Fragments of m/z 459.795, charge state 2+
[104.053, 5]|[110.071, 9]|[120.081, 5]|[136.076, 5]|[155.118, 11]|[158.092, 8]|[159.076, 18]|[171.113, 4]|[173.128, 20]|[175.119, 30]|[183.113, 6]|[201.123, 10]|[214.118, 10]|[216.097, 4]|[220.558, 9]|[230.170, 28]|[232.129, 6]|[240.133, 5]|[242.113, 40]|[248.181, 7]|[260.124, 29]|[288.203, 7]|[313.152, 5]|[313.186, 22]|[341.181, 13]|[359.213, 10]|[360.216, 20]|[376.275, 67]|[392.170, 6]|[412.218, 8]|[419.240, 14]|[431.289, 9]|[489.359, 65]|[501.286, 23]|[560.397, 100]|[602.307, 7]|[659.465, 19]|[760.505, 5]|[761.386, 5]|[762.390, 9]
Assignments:
m/z 159.076: b2
m/z 171.113: int. VA
m/z 173.128: int. TV-CO
m/z 183.113: int. TV-H2O
m/z 201.123: int. TV
m/z 230.170: intact tag
m/z 232.129: a3
m/z 242.113: b3-H2O
m/z 260.124: b3
m/z 341.181: b4-H2O
m/z 376.275: y1
m/z 412.218: b5-H2O
m/z 489.359: y2
m/z 560.397: y3
m/z 659.465: y4
m/z 760.505: y5
Sequence: TGTVALK[+229.1629]
Probability: 99%
Explained intensity: 64% | Cleavages seen: 5 of 6 | Source protein: Acetolactate synthase small subunit (ilvN, A0A6M4X4Z3) | Protein positions: 149-155 | Observed mass: 917.575 Da | Order not shown by the fragments: T1-G2

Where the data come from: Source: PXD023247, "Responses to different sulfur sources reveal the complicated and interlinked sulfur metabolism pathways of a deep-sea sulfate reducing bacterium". This one is from Oceanidesulfovibrio marinus. Conditions of this sample: run type: fraction series; strain: CS1; material: cells. Proteins were proteolysed with trypsin. The mass spectrometer used was Q Exactive Plus, with HCD as the fragmentation method.